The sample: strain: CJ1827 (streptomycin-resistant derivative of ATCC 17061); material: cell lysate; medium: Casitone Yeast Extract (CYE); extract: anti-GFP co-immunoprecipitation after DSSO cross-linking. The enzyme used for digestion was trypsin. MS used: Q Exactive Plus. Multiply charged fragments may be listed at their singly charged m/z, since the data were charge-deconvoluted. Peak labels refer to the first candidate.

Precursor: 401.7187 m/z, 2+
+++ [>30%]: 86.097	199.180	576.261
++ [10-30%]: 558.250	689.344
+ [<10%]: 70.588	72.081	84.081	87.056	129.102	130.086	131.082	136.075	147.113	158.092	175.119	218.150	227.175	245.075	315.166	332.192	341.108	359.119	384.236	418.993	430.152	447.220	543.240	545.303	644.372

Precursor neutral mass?
By the relation M = (m/z − 1.00728) × 2, M is 801.423 Da.

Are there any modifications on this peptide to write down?
None.

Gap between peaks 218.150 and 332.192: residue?
A residue mass of 114.043, that of asparagine (N), matches the observed gap of 114.042.

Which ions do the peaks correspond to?
84.081,K-NH3 immonium
86.097,L/I immonium
87.056,N immonium
129.102,y1-H2O
130.086,y1-NH3
147.113,y1
199.180,a2
218.150,y2
227.175,b2
245.075,int ED
315.166,y3-NH3
332.192,y3
341.108,int EDN-H2O
359.119,int EDN
447.220,y4
558.250,y5-H2O
576.261,y5
689.344,y6

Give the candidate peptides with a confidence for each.
#1 LIEDNAK (high)

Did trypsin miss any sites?
Zero missed sites.

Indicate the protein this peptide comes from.
Tail-specific protease (BKM63_08145, A0A1J7CML4), residues 612 to 618 (shared; other genes: 1).

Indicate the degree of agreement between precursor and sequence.
The error is -0.5 ppm, given a calculated m/z of 401.7189.

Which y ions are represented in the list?
y1, y2, y3, y4, y5 and y6.